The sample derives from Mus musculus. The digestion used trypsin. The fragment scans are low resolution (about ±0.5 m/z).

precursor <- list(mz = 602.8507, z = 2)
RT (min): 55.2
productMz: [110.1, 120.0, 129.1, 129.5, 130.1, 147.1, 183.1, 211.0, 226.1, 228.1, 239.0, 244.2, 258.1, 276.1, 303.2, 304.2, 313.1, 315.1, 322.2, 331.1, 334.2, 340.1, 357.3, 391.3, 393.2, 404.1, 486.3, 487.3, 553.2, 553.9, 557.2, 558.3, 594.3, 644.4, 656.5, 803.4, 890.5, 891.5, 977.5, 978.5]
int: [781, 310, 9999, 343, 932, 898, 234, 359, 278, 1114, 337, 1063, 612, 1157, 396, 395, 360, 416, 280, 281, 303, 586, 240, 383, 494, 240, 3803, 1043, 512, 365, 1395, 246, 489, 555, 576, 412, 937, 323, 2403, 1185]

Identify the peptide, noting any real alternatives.
1. VKSSFVAPLEK (99%)

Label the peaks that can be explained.
y1-H2O (129.1) | y4 (486.3) | y9 (977.5) | y5 (557.2) | y9+i (978.5) | y2 (276.1) | b2 (228.1) | y4+i (487.3) | y8 (890.5) | y1 (147.1) | y2-H2O (258.1) | y6 (656.5) | y10²⁺ (553.2) | b3 (315.1) | y7 (803.4) | b2-NH3 (211.0) | y8+i (891.5) | imm F (120.0) | y5+i (558.3)

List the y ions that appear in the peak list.
y1, y2, y4, y5, y6, y7, y8, y9 and y10.

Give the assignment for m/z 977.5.
m/z 977.5 corresponds to y9, i.e. the last 9 residues (SSFVAPLEK), charge 1+.

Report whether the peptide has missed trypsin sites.
1 left uncut: after K2.